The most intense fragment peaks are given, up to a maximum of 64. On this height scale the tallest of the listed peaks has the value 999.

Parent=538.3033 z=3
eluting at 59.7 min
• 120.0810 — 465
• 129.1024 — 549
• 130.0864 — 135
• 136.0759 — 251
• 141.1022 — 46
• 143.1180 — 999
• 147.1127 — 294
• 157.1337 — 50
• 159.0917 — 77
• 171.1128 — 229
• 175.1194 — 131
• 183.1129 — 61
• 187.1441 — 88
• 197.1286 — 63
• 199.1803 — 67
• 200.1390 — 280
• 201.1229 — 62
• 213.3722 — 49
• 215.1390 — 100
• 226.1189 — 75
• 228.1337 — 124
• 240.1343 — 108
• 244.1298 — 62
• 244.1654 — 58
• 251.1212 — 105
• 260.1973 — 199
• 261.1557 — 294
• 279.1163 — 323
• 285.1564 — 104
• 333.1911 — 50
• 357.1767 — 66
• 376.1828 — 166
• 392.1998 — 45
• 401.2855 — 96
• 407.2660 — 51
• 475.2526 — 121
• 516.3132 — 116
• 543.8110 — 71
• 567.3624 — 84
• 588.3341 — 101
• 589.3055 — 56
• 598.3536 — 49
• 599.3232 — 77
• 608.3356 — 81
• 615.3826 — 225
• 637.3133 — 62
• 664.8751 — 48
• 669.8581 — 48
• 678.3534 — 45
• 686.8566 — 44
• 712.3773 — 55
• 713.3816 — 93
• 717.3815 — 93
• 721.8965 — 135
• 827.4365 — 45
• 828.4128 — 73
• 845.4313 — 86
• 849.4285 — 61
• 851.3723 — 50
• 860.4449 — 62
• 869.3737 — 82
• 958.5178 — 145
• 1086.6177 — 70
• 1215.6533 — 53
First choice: GINIEKLQELVDNK
Estimated probability: 70%
Next best: GINLEKLQELVDNK 25%
The I/L forms fit the peaks equally well.
Precursor neutral mass: 1611.888 Da
Assignments (top candidate): 147.1127 (y1); 261.1557 (y2); 376.1828 (y3); 475.2526 (y4); 588.3341 (y5); 717.3815 (y6); 845.4313 (y7); 958.5178 (y8); 1086.6177 (y9); 543.8110 (y9^2); 1215.6533 (y10); 608.3356 (y10^2); 664.8751 (y11^2); 721.8965 (y12^2); 171.1128 (b2); 285.1564 (b3); 129.1024 (y1-H2O); 130.0864 (y1-NH3); 244.1298 (y2-NH3); 827.4365 (y7-H2O); 828.4128 (y7-NH3); 599.3232 (y10-H2O^2); 713.3816 (y12-NH3^2); 143.1180 (a2); 200.1390 (int IN-CO); 228.1337 (int IN); 357.1767 (int NIE)

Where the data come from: In terms of species, the sample is from Maribacter sp. MAR_2009_72. Recorded for this sample: strain: MAR_2009_72 (DSM 29384); material: cells; medium: HaHa_100V with 0.3 g/L casamino acids; treatment: galactose; dose: 2 g/L; time: harvest at OD600 0.25. The protein sample was treated with trypsin for digestion. Recorded with HCD fragmentation (instrument: Q Exactive HF).